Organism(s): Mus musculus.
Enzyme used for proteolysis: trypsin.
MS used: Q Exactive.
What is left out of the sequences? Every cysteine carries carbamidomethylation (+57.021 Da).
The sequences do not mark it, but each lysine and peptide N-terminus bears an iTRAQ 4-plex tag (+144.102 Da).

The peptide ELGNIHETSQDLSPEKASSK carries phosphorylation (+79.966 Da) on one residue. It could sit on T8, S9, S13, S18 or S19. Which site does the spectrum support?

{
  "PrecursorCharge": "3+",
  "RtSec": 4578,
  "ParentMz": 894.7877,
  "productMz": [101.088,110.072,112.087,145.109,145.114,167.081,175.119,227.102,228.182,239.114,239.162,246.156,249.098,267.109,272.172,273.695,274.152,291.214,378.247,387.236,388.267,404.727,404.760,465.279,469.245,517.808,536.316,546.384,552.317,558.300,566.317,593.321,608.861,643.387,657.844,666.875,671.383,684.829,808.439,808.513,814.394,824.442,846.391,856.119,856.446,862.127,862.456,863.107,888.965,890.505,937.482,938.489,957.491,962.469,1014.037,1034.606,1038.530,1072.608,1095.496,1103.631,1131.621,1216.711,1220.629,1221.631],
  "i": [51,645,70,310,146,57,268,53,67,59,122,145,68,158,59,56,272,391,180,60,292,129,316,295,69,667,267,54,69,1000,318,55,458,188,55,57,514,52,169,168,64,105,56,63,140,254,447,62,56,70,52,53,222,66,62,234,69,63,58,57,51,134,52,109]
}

The evidence from y9++ at 657.844 and b11++ at 684.829 fits S13 and not S9. On the basis of y9++ at 657.844, b11++ at 684.829 and b8 at 1038.530, the site that fits is S13, not T8. Ion evidence (y5++ at 404.760, y3 at 465.279 and y7++ at 517.808) fits S13, not S18. Site assignment: S13 (ELGNIHETSQDLS(ph)PEKASSK).

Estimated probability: 99%
Fragment ions:
110.072 → Imm-H
145.109 → tag ion
227.102 → internal PE
239.114 → internal HE-CO
246.156 → a1
249.098 → internal HE-H2O
267.109 → internal HE
274.152 → b1
291.214 → y1
378.247 → y2
387.236 → b2
404.727 → b6++
404.760 → y5++
465.279 → y3
469.245 → b7++
517.808 → y7++
536.316 → y4
552.317 → y8-H3PO4++
558.300 → b4
608.861 → y9-H3PO4++
643.387 → a5
657.844 → y9++
671.383 → b5
684.829 → b11++
808.439 → b6
808.513 → y5
814.394 → y12-NH3++
824.442 → y13-H3PO4++
862.127 → parent-H3PO4+++
862.456 → parent-H3PO4+++ iso1
888.965 → y14-H3PO4++
937.482 → b7
938.489 → b7 iso1
957.491 → y15-H3PO4++
1014.037 → y16-H3PO4++
1034.606 → y7
1038.530 → b8
1103.631 → y8-H3PO4
1216.711 → y9-H3PO4